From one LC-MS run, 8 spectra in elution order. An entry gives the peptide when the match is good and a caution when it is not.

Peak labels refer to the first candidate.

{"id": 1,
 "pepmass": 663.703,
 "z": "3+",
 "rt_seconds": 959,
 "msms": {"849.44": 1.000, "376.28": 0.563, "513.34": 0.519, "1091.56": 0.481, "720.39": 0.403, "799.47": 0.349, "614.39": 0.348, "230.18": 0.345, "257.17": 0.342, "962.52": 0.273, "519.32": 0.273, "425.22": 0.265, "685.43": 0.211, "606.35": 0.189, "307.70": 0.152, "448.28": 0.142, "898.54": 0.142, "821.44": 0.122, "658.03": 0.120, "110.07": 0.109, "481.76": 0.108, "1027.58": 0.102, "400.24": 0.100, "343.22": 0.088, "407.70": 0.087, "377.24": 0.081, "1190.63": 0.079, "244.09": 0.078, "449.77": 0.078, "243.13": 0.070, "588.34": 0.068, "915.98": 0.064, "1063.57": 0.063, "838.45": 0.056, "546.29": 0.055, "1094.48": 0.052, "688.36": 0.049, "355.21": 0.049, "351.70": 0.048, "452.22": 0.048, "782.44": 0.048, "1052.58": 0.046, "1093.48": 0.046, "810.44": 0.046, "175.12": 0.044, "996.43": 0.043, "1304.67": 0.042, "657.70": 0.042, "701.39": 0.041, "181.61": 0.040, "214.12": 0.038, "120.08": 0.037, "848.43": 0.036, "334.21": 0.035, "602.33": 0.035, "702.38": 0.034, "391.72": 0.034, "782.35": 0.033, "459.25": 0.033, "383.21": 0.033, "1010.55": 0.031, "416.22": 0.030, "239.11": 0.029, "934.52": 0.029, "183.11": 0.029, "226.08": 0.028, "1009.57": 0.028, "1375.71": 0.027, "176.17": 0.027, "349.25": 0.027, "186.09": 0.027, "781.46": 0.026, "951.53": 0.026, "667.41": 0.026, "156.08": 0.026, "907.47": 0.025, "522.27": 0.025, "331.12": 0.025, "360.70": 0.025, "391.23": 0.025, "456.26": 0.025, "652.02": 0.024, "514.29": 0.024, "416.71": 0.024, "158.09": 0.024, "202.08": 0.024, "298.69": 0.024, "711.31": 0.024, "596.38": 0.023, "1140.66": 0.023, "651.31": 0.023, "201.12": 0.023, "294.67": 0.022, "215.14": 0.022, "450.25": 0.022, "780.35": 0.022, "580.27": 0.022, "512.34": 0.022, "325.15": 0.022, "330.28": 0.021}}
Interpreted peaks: 376.28 = y1, 513.34 = y2, 257.17 = y2^2+, 614.39 = y3, 307.70 = y3^2+, 685.43 = y4, 343.22 = y4^2+, 799.47 = y5, 400.24 = y5^2+, 898.54 = y6, 449.77 = y6^2+, 1027.58 = y7, 514.29 = y7^2+, 1140.66 = y8, 377.24 = b1, 448.28 = b2, 519.32 = b3, 606.35 = b4, 720.39 = b5, 849.44 = b6, 962.52 = b7, 1091.56 = b8, 1190.63 = b9, 1304.67 = b10, 1375.71 = b11, 596.38 = y3-H2O, 298.69 = y3-H2O^2+, 667.41 = y4-H2O, 334.21 = y4-H2O^2+, 781.46 = y5-H2O, 782.44 = y5-NH3, 391.23 = y5-H2O^2+, 391.72 = y5-NH3^2+, 1009.57 = y7-H2O, 1010.55 = y7-NH3, 588.34 = b4-H2O, 702.38 = b5-H2O, 349.25 = a1, 821.44 = a6, 934.52 = a7, 1063.57 = a8, 657.70 = p-H2O^3+, 658.03 = p-NH3^3+, 158.09 = int NA-CO, 186.09 = int NA, 202.08 = int SN, 214.12 = int VN, 215.14 = int EL-CO, 226.08 = int NE-H2O, 239.11 = int TH, 243.13 = int EL, 244.09 = int NE, 331.12 = int SNE, 110.07 = H immonium, 120.08 = F immonium
Top candidate: (tmt)-FAASNELEVNATHK(tmt) (0.99)
Modifications: a TMT 6/10/11-plex tag on the N-terminus and a TMT 6/10/11-plex tag on K14 | Source protein: Aconitate hydratase A (acnA, P25516) | Observed mass: 1988.087 Da | Order not shown by the fragments: none

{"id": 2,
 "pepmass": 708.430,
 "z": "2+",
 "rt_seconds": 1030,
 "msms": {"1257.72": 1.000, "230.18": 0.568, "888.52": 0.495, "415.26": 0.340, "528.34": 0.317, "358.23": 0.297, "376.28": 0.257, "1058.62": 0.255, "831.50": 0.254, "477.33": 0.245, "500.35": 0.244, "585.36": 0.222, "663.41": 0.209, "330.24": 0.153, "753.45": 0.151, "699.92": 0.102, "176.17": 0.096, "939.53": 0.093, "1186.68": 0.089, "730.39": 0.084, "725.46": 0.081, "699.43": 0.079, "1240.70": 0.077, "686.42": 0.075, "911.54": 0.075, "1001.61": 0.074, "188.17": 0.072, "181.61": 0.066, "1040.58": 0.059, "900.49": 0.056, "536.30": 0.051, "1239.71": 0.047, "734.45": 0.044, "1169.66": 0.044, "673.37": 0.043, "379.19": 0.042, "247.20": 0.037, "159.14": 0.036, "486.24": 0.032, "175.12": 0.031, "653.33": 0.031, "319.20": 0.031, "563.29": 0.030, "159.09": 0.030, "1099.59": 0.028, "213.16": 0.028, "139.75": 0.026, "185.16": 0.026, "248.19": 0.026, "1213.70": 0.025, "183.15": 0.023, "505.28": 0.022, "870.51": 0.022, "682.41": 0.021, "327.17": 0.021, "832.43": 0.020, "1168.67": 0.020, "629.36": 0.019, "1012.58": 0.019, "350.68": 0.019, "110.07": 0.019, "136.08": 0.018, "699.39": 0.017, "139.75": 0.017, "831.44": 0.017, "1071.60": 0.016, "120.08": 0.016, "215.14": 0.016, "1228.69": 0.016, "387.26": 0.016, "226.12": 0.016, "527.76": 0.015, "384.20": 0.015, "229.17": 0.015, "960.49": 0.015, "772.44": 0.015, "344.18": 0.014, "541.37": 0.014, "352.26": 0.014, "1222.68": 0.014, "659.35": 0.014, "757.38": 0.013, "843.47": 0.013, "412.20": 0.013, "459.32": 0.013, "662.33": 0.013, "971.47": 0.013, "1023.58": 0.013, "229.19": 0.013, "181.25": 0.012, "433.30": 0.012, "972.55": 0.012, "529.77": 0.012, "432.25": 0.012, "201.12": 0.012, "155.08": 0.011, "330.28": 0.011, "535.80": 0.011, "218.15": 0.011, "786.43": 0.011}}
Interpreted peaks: 376.28 = y1, 477.33 = y2, 663.41 = y3, 734.45 = y4, 831.50 = y5, 888.52 = y6, 1001.61 = y7, 1058.62 = y8, 358.23 = b1, 415.26 = b2, 528.34 = b3, 585.36 = b4, 682.41 = b5, 753.45 = b6, 939.53 = b7, 1040.58 = b8, 459.32 = y2-H2O, 870.51 = y6-H2O, 330.24 = a1, 387.26 = a2, 500.35 = a3, 725.46 = a6, 911.54 = a7, 1012.58 = a8, 699.43 = p-H2O^2+, 699.92 = p-NH3^2+, 155.08 = int GP, 159.09 = W immonium
Top candidate: (tmt)-QGIGPAWTK(tmt) (0.99)
Modifications: a TMT 6/10/11-plex tag on the N-terminus and a TMT 6/10/11-plex tag on K9 | Source protein: Aerobic glycerol-3-phosphate dehydrogenase (glpD, P13035) | Observed mass: 1414.845 Da | Order not shown by the fragments: none

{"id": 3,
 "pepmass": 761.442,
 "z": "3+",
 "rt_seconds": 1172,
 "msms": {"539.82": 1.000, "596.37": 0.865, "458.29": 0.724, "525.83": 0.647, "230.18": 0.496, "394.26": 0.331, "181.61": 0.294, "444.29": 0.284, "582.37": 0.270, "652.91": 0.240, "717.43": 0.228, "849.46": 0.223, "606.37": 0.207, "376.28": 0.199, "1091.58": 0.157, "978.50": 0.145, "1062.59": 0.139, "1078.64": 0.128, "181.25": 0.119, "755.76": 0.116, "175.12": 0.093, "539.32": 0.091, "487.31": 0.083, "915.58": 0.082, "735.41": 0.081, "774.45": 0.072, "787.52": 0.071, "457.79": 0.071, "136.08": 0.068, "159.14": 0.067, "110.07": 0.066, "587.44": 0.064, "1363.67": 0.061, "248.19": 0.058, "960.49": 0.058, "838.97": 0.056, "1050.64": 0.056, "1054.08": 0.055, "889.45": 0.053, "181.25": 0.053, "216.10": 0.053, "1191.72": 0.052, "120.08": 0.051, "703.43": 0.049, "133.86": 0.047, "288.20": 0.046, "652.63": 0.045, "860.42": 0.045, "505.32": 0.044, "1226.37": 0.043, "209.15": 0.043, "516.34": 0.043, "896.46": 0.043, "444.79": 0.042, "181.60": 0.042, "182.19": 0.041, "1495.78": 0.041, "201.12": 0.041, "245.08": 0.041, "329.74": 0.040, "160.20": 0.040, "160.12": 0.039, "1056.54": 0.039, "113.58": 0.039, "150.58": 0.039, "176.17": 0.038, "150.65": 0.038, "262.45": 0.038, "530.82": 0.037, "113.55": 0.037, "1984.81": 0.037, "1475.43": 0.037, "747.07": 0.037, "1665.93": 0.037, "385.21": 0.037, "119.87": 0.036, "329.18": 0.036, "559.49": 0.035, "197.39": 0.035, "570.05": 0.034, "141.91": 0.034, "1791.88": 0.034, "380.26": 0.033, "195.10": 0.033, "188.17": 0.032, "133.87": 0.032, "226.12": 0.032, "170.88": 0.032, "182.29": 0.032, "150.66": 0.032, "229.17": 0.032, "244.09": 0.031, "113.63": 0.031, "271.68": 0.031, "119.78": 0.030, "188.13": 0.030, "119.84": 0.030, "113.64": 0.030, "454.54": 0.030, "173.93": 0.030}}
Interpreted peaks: 376.28 = y1, 505.32 = y2, 606.37 = y3, 735.41 = y4, 849.46 = y5, 978.50 = y6, 1091.58 = y7, 1495.78 = y10, 587.44 = b1, 329.74 = b2^2+, 787.52 = b3, 394.26 = b3^2+, 915.58 = b4, 458.29 = b4^2+, 1078.64 = b5, 539.82 = b5^2+, 1191.72 = b6, 596.37 = b6^2+, 652.91 = b7^2+, 717.43 = b8^2+, 774.45 = b9^2+, 838.97 = b10^2+, 487.31 = y2-H2O, 960.49 = y6-H2O, 530.82 = b5-H2O^2+, 1050.64 = a5, 755.76 = p-NH3^3+, 136.08 = Y immonium
Top candidate: (tmt)-K(tmt)AEQYLLENETT(fo)K(tmt) (0.90)
Modifications: a TMT 6/10/11-plex tag on the N-terminus, a TMT 6/10/11-plex tag on K1, formylation on T12 and a TMT 6/10/11-plex tag on K13 | Source protein: Aspartate aminotransferase (aspC, P00509) | Observed mass: 2281.304 Da | Order not shown by the fragments: none

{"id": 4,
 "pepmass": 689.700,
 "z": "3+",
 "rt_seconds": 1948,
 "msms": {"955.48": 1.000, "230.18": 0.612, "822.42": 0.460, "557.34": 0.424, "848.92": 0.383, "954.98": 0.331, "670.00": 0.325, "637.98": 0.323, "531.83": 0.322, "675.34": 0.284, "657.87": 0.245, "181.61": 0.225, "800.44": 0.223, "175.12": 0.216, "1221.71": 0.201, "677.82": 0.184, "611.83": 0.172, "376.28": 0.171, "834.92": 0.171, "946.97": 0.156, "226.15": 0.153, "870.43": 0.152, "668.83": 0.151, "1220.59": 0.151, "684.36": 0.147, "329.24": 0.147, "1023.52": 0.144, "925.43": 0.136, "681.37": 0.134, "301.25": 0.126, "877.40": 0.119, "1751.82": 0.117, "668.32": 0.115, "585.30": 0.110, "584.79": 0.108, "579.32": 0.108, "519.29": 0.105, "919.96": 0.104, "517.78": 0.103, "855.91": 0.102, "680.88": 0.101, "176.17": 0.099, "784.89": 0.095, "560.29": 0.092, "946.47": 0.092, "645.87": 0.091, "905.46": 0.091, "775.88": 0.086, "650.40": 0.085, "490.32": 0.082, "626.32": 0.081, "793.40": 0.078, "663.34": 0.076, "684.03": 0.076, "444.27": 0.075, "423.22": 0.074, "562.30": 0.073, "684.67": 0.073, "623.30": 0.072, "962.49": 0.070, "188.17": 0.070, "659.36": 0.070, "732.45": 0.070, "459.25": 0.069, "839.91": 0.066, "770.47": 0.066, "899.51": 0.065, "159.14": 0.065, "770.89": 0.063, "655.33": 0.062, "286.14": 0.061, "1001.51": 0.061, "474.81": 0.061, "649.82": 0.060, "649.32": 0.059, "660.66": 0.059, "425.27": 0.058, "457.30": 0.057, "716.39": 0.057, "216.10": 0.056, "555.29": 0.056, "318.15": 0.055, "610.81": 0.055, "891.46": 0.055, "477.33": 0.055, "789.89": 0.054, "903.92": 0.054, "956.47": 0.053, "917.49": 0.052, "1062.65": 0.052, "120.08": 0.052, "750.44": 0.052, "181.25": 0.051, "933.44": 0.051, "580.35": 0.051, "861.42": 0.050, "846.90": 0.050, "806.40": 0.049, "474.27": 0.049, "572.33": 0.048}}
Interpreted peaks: no ion series assigned
Top candidate: unidentified
Observed mass: 2066.078 Da

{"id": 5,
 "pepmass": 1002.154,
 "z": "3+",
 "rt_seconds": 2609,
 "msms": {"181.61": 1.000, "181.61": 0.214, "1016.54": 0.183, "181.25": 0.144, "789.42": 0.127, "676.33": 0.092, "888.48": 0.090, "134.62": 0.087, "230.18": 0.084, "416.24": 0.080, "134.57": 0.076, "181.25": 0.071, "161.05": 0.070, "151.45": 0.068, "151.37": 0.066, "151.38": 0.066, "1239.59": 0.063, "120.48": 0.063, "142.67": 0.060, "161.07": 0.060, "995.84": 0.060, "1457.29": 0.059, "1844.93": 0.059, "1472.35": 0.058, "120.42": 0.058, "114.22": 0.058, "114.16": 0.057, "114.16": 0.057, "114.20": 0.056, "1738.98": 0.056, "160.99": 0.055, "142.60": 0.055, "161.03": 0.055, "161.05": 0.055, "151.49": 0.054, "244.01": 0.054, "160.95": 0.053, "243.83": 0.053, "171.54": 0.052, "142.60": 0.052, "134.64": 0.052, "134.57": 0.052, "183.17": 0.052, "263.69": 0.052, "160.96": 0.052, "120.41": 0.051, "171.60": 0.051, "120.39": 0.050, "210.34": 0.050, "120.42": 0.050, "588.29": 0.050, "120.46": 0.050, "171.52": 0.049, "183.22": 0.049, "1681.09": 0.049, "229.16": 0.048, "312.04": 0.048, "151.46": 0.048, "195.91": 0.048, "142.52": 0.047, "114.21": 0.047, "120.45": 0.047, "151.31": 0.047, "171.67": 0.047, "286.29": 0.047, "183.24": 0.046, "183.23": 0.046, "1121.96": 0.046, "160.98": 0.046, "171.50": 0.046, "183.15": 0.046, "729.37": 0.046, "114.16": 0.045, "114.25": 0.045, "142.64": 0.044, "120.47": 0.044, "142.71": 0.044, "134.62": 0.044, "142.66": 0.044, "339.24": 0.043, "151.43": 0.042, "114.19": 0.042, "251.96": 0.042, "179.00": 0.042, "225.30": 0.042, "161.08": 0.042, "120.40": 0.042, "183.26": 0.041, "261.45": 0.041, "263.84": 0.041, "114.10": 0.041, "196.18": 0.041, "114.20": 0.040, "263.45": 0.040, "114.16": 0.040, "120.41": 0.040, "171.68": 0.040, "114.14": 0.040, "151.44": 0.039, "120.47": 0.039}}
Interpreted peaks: no ion series assigned
Top candidate: no confident match
Observed mass: 3003.440 Da

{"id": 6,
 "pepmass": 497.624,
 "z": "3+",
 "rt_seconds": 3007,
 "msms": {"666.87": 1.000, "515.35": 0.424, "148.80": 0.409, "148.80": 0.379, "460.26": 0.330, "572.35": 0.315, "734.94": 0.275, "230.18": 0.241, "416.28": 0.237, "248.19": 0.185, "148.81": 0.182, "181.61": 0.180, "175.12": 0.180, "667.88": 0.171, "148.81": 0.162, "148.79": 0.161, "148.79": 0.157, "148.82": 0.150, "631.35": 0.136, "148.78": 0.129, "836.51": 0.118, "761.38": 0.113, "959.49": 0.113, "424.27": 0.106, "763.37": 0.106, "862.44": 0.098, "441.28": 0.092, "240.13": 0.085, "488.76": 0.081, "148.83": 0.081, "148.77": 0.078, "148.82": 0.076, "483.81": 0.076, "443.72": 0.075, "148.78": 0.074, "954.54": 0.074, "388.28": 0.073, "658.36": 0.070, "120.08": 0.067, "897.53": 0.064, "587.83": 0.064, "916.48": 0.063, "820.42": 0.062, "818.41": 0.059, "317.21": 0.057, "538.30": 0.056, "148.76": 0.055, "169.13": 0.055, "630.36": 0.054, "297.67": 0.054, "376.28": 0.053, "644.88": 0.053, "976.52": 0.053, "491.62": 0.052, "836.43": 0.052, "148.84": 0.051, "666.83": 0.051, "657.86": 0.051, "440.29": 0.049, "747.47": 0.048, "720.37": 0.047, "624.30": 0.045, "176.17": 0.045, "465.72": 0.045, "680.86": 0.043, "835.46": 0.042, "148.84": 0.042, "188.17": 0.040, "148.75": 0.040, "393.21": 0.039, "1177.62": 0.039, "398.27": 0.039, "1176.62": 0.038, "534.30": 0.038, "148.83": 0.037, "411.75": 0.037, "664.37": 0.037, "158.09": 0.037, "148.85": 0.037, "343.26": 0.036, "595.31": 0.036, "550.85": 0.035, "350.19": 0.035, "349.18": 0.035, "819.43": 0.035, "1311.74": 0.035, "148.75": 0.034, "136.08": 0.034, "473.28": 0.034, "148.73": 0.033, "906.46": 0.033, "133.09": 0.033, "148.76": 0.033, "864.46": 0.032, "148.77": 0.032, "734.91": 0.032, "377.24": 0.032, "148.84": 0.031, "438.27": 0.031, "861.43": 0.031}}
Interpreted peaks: 175.12 = y1, 473.28 = y4, 572.35 = y5, 976.52 = y9, 488.76 = y9^2+, 538.30 = y10^2+, 587.83 = y11^2+, 158.09 = y1-NH3, 763.37 = y7-NH3, 862.44 = y8-NH3, 959.49 = y9-NH3, 491.62 = p-H2O^3+
Top candidate: (tmt)-SVVPVADVLQGR with a sodium ion in place of a proton (+21.982 Da); the site is not settled (0.75)
Observed mass: 1489.850 Da

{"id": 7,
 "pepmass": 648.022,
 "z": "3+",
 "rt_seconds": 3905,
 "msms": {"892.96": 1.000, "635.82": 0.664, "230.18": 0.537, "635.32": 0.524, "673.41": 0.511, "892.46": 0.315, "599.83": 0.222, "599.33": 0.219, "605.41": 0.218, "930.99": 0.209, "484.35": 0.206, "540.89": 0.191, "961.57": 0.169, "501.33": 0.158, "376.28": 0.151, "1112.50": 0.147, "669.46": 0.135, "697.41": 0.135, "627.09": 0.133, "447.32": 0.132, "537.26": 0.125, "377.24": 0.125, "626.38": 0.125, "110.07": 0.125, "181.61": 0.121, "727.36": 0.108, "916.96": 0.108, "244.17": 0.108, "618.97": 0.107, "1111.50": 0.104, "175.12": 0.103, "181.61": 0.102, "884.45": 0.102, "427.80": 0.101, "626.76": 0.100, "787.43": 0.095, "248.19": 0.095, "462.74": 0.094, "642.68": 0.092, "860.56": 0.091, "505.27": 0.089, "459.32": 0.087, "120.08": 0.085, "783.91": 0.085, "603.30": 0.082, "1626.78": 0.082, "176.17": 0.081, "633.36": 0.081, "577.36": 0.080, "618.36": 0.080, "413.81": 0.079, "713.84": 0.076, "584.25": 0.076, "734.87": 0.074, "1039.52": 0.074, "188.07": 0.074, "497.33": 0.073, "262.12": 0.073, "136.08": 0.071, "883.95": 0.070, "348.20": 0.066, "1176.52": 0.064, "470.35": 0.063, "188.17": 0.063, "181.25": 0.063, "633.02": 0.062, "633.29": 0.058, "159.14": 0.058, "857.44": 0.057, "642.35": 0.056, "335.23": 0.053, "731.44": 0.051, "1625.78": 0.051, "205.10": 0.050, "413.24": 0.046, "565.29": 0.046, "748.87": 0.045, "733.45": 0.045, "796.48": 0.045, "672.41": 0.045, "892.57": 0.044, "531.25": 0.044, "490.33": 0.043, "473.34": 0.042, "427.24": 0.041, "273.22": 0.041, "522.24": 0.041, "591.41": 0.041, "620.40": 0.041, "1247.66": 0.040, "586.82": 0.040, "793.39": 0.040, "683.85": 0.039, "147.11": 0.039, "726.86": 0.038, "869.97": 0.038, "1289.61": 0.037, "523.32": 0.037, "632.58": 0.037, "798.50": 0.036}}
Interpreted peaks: 376.28 = y1, 447.32 = y2, 673.41 = y4, 462.74 = y6^2+, 726.86 = y12^2+, 377.24 = b1, 490.33 = b2, 577.36 = b3, 793.39 = y5-NH3, 642.35 = p-NH3^3+, 120.08 = F immonium, 642.68 = p-NH3^3+ isotope
Top candidate: (tmt)-FLSALAGENDPEAK(tmt), carrying a sodium ion in place of a proton (+21.982 Da) at an undetermined site (0.40)
Observed mass: 1941.044 Da

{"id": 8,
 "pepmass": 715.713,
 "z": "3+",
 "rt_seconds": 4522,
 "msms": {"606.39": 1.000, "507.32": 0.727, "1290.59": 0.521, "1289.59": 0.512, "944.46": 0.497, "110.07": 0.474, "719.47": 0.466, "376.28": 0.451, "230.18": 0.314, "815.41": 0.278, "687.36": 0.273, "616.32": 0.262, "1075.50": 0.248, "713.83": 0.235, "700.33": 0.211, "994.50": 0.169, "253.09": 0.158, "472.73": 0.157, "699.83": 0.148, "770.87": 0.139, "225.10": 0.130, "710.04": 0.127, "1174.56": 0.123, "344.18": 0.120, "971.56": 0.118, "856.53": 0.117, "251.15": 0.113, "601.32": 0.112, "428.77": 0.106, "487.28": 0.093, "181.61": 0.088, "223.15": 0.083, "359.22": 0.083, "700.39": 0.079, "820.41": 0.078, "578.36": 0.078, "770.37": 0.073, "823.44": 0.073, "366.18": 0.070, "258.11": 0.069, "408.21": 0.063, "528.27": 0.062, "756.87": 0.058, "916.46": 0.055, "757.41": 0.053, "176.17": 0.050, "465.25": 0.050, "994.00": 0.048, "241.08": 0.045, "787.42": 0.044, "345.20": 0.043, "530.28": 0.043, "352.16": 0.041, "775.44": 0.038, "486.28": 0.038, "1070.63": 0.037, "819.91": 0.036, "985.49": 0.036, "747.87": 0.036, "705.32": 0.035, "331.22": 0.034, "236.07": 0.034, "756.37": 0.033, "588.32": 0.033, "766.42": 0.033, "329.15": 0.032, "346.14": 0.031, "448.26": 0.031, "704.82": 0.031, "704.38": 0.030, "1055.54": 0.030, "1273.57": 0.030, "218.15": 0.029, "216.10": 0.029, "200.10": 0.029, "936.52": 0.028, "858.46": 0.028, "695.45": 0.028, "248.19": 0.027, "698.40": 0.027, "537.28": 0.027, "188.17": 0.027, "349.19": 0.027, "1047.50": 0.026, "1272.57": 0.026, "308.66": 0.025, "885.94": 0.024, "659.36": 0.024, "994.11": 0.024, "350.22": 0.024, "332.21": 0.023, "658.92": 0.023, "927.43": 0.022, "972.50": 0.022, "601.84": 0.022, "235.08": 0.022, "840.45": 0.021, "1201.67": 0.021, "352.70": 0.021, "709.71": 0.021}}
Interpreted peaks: 376.28 = y1, 507.32 = y2, 606.39 = y3, 719.47 = y4, 856.53 = y5, 428.77 = y5^2+, 971.56 = y6, 486.28 = y6^2+, 1070.63 = y7, 1201.67 = y8, 359.22 = b1, 487.28 = b2, 616.32 = b3, 687.36 = b4, 815.41 = b5, 944.46 = b6, 1075.50 = b7, 1174.56 = b8, 1289.59 = b9, 713.83 = b10^2+, 770.37 = b11^2+, 819.91 = b12^2+, 927.43 = b6-NH3, 1272.57 = b9-NH3, 704.82 = b10-H2O^2+, 705.32 = b10-NH3^2+, 331.22 = a1, 588.32 = a3, 659.36 = a4, 787.42 = a5, 916.46 = a6, 1047.50 = a7, 709.71 = p-H2O^3+, 710.04 = p-NH3^3+, 200.10 = int AQ, 223.15 = int HL-CO, 225.10 = int DH-CO, 251.15 = int HL, 253.09 = int DH, 258.11 = int QE, 329.15 = int QEA, 346.14 = int MVD, 350.22 = int HLV, 352.16 = int VDH, 366.18 = int DHL, 465.25 = int VDHL, 110.07 = H immonium, 1273.57 = b9-NH3 isotope, 1290.59 = b9 isotope
Top candidate: (tmt)-EQEAQEMVDHLVMK(tmt) (0.99)
Modifications: a TMT 6/10/11-plex tag on the N-terminus and a TMT 6/10/11-plex tag on K14 | Source protein: Formate acetyltransferase 1 (pflB, P09373) | Observed mass: 2144.117 Da | Order not shown by the fragments: none

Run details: Taxonomy: Escherichia coli. DH5-alpha E. coli grown in LB, lysed, trypsin-digested, TMT-labelled and multiplexed with varying carrier proteome and BSA; analysed on Orbitrap Fusion by data-dependent MS2 or SPS-MS3 with real-time search. The peptides result from digestion with trypsin. Precursors were fragmented using HCD; instrument: Orbitrap Fusion.